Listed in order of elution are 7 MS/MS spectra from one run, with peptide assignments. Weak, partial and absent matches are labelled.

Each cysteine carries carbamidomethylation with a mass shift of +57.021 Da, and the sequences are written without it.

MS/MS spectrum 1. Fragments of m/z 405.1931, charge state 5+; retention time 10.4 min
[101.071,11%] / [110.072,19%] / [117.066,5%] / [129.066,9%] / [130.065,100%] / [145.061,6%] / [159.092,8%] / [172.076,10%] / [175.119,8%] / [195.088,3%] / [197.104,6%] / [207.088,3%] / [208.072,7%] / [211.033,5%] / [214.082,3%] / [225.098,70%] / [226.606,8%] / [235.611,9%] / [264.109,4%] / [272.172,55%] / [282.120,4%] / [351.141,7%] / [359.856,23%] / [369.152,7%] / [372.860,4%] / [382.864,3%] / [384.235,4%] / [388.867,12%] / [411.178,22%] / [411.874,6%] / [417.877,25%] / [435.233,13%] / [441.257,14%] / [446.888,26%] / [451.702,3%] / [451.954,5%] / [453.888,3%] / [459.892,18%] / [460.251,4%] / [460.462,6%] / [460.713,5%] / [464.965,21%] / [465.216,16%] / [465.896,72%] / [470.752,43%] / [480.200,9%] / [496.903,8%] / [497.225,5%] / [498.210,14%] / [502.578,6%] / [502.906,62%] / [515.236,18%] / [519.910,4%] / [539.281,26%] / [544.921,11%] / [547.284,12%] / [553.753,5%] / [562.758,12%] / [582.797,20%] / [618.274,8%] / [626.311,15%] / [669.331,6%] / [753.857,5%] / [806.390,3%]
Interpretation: SHWSQGSSSHASRPQEPR selected as M+1 0.90
Protein's organism: Homo sapiens | Order taken from the database: S1-H2, S12-E16
Peaks accounted for: 101.071 is Imm-Q | 110.072 is Imm-H | 117.066 is int. GS-CO | 145.061 is int. GS | 159.092 is Imm-W | 175.119 is y1+ | 197.104 is a2+ | 207.088 is b2-H2O+ | 225.098 is b2+ | 272.172 is y2+ | 359.856 is y9+++ | 388.867 is y10+++ | 411.178 is b3+ | 417.877 is y11+++ | 435.233 is y7++ | 446.888 is y12+++ | 465.896 is y13+++ | 470.752 is y8++ | 480.200 is b4-H2O+ | 498.210 is b4+ | 539.281 is y9++ | 582.797 is y10++ | 626.311 is y11++ | 753.857 is y14-NH3++

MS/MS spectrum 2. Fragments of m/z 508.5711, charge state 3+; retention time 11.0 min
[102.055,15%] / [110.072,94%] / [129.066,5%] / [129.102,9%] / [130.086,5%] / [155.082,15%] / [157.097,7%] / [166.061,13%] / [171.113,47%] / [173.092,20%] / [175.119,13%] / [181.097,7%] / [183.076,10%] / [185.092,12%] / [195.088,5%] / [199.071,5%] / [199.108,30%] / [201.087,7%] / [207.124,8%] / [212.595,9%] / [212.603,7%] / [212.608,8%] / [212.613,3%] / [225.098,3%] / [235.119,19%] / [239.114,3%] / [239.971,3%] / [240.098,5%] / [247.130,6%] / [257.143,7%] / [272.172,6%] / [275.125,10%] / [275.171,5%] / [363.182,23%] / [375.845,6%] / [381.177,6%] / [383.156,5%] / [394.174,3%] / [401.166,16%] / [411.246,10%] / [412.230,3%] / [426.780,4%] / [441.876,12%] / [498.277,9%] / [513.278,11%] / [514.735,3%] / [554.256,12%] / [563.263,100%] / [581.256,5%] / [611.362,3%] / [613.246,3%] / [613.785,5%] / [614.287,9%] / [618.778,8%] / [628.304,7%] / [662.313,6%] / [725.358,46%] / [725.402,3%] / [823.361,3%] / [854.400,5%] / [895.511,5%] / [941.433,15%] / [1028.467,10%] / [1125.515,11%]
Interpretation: EAPTPSSEPDTHQK 0.99
Protein's organism: Homo sapiens | Order taken from the database: E1-A2, Q13-K14
Peaks accounted for: 102.055 is a1+ | 110.072 is Imm-H | 129.102 is y1-H2O+ | 130.086 is y1-NH3+ | 157.097 is int. PS-CO | 171.113 is int. PT-CO | 173.092 is a2+ | 181.097 is int. PT-H2O | 183.076 is b2-H2O+ | 185.092 is int. PS | 199.108 is int. PT | 201.087 is b2+ | 239.114 is int. TH | 257.143 is y4++ | 275.171 is y2+ | 363.182 is y6++ | 381.177 is b4-H2O+ | 401.166 is int. PSSE | 412.230 is y3+ | 441.876 is y12+++ | 513.278 is y4+ | 514.735 is y9++ | 554.256 is y10-H2O++ | 563.263 is y10++ | 613.246 is int. PSSEPD | 613.785 is y11++ | 628.304 is y5+ | 662.313 is y12++ | 725.358 is y6+ | 854.400 is y7+ | 941.433 is y8+ | 1028.467 is y9+ | 1125.515 is y10+

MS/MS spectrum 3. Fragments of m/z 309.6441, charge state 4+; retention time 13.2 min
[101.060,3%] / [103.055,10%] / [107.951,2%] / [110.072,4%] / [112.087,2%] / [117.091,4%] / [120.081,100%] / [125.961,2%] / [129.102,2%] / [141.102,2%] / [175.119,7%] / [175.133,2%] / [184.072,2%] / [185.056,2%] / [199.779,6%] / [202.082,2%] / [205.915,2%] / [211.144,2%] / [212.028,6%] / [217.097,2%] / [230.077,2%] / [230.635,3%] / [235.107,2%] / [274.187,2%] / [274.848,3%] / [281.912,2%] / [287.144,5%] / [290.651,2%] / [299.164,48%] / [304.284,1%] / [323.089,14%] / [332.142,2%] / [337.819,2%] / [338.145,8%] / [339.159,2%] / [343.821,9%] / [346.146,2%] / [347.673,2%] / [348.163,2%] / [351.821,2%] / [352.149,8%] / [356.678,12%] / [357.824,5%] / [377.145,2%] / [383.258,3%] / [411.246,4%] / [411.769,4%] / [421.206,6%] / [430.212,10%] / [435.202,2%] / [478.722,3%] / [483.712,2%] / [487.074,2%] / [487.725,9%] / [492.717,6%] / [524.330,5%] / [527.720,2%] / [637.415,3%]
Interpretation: FNDFDHRER 0.99
Protein's organism: Homo sapiens | Order taken from the database: F1-N2, R7-E8
Peaks accounted for: 110.072 is Imm-H | 112.087 is Imm-R-NH3 | 120.081 is Imm-F | 175.119 is y1+ | 199.779 is y4+++ | 202.082 is int. ND-CO | 230.077 is int. ND | 230.635 is y3++ | 287.144 is y6+++ | 290.651 is y4-NH3++ | 299.164 is y4++ | 347.673 is y5-H2O++ | 348.163 is y5-NH3++ | 356.678 is y5++ | 377.145 is b3+ | 421.206 is y6-H2O++ | 430.212 is y6++ | 478.722 is y7-H2O++ | 487.725 is y7++

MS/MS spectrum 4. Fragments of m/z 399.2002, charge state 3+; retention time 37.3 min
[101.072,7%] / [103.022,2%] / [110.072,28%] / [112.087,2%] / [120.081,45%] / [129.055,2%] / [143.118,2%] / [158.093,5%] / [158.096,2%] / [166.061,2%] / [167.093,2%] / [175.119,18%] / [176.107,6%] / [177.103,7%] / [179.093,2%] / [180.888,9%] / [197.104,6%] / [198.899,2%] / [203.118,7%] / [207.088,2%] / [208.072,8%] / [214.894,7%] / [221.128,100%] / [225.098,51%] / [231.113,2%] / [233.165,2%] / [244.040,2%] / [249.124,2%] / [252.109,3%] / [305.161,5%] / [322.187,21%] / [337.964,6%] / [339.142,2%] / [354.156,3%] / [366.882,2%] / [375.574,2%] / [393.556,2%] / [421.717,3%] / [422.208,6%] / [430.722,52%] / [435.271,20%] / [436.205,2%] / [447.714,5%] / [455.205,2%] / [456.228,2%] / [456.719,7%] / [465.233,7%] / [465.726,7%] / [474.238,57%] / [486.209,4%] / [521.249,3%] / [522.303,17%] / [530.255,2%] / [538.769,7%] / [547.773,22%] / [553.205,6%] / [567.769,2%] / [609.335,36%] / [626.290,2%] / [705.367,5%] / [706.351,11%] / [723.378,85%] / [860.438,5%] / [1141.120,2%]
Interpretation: TFSHNSSLFR 0.99
Protein's organism: Homo sapiens | Order taken from the database: none
Peaks accounted for: 110.072 is Imm-H | 112.087 is Imm-R-NH3 | 120.081 is Imm-F | 158.093 is y1-NH3+ | 175.119 is y1+ | 197.104 is int. SH-CO | 207.088 is int. SH-H2O | 221.128 is a2+ | 225.098 is int. SH | 231.113 is b2-H2O+ | 249.124 is b2+ | 252.109 is int. HN | 305.161 is y2-NH3+ | 322.187 is y2+ | 339.142 is int. SHN | 421.717 is y7-H2O++ | 422.208 is y7-NH3++ | 430.722 is y7++ | 435.271 is y3+ | 455.205 is b4-H2O+ | 465.233 is y8-H2O++ | 465.726 is y8-NH3++ | 474.238 is y8++ | 486.209 is int. FSHN | 522.303 is y4+ | 538.769 is y9-H2O++ | 547.773 is y9++ | 609.335 is y5+ | 705.367 is y6-H2O+ | 706.351 is y6-NH3+ | 723.378 is y6+ | 860.438 is y7+

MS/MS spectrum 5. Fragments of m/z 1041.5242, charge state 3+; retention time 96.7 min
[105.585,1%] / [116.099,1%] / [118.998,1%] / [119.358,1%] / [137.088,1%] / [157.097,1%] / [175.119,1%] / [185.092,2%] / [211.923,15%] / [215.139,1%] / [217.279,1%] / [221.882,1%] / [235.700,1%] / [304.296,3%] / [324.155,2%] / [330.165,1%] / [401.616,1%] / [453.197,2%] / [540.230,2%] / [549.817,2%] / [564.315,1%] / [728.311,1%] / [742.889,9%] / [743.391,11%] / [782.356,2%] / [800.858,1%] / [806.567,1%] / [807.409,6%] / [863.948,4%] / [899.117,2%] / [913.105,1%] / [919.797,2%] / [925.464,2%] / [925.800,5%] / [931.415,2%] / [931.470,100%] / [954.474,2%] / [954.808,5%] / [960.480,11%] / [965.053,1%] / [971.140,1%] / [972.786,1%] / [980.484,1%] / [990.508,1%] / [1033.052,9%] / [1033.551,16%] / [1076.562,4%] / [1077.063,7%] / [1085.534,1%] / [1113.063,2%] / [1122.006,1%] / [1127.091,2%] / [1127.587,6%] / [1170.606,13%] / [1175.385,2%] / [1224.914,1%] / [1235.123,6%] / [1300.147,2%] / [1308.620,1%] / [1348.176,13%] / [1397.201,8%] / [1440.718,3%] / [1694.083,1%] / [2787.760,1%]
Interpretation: ELSPPEESTSPQIIEPSSDVESREPILR selected as M+1 0.90
Protein's organism: Homo sapiens | Order taken from the database: E1-L2, P5-E6, P11-I13, P16-D19, V20-L27
Peaks accounted for: 175.119 is y1+ | 215.139 is a2+ | 324.155 is int. PPE | 330.165 is b3+ | 453.197 is int. PPEE | 540.230 is int. PPEES | 549.817 is y9++ | 742.889 is y13++ | 743.391 is y13++ M+1 | 782.356 is b7+ | 807.409 is y14++ | 863.948 is y15++ | 931.470 is y25+++ | 960.480 is y26+++ | 1033.052 is y18++ | 1033.551 is y18++ M+1 | 1076.562 is y19++ | 1077.063 is y19++ M+1 | 1127.091 is y20++ | 1127.587 is y20++ M+1 | 1170.606 is y21++ | 1235.123 is y22++ | 1348.176 is y24++

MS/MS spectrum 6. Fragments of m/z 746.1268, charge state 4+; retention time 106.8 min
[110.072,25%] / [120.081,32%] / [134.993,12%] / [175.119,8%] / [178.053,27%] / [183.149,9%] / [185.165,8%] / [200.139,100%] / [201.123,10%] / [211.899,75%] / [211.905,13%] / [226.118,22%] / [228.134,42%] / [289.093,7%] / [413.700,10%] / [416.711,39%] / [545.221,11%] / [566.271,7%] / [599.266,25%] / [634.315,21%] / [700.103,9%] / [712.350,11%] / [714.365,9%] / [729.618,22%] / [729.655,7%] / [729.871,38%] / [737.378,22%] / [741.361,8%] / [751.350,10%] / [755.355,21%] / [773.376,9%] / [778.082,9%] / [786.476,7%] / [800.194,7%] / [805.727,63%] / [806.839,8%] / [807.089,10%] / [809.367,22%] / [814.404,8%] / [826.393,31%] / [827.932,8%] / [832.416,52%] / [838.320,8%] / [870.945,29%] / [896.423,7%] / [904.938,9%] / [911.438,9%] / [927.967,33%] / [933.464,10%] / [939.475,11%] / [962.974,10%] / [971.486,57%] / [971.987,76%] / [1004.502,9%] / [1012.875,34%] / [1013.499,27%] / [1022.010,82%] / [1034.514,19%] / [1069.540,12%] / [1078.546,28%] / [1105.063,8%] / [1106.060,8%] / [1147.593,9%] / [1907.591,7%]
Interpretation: NLSDDPLALTSNSNLAAHITTPTSSSTPR 0.99
Protein's organism: Homo sapiens | Order taken from the database: N1-L2, S3-D5, P6-L7, S13-H18, P22-T23, S24-P28
Peaks accounted for: 110.072 is Imm-H | 175.119 is y1+ | 200.139 is a2+ | 201.123 is int. LS | 228.134 is b2+ | 416.711 is y8++ | 545.221 is b5+ | 634.315 is y6+ | 755.355 is b7+ | 809.367 is b8-NH3+ | 814.404 is y8-H2O+ | 826.393 is b8+ | 832.416 is y8+ | 870.945 is y17++ | 927.967 is y18++ | 933.464 is y9+ | 939.475 is b9+ | 962.974 is y19-NH3++ | 971.486 is y19++ | 971.987 is y19++ M+1 | 1013.499 is y20-NH3++ | 1022.010 is y20++ | 1034.514 is y10+ | 1069.540 is y21-H2O++ | 1078.546 is y21++ | 1105.063 is y22-H2O++ | 1147.593 is y11+

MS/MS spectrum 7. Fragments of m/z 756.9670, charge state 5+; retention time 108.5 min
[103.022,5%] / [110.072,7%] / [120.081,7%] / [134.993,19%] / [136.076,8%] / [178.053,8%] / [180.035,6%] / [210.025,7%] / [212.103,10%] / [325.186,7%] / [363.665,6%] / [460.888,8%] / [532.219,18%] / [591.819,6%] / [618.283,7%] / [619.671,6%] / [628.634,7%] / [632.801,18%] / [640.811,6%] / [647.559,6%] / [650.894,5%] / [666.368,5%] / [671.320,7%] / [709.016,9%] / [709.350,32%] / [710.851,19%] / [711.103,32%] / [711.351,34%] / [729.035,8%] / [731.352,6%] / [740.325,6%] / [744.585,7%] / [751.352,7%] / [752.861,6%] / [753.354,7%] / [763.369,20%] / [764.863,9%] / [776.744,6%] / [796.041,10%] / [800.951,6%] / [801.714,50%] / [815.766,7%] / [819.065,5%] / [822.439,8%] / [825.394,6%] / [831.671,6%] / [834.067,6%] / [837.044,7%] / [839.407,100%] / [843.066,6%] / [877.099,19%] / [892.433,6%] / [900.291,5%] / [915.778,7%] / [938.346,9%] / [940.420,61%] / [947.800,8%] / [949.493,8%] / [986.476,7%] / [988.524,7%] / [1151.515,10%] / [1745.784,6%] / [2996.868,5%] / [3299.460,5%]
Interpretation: DREMPPVDPNILDYIQPSTQDREHSGMNVNRR selected as M+1 0.75
Peaks accounted for: 110.072 is Imm-H | 136.076 is Imm-Y | 212.103 is int. PN | 325.186 is int. PNI | 363.665 is b6++ | 532.219 is b4+ | 628.634 is y16+++ | 632.801 is b11++ | 671.320 is y17+++ | 709.016 is y18+++ | 709.350 is y18+++ M+1 | 753.354 is parent-NH3^5 | 763.369 is y19+++ | 801.714 is y20+++ | 825.394 is b7+ | 839.407 is y21+++ | 877.099 is y22+++ | 940.420 is b8+ | 1151.515 is b10+

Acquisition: Organism: Homo sapiens. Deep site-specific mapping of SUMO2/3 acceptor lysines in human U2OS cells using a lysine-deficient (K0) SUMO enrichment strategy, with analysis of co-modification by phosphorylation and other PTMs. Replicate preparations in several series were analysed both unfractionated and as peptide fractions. Conditions of this sample: strain: U2OS; material: cells; method: Q Exactive HF. The sample was digested using trypsin. Note that fragmentation was by HCD.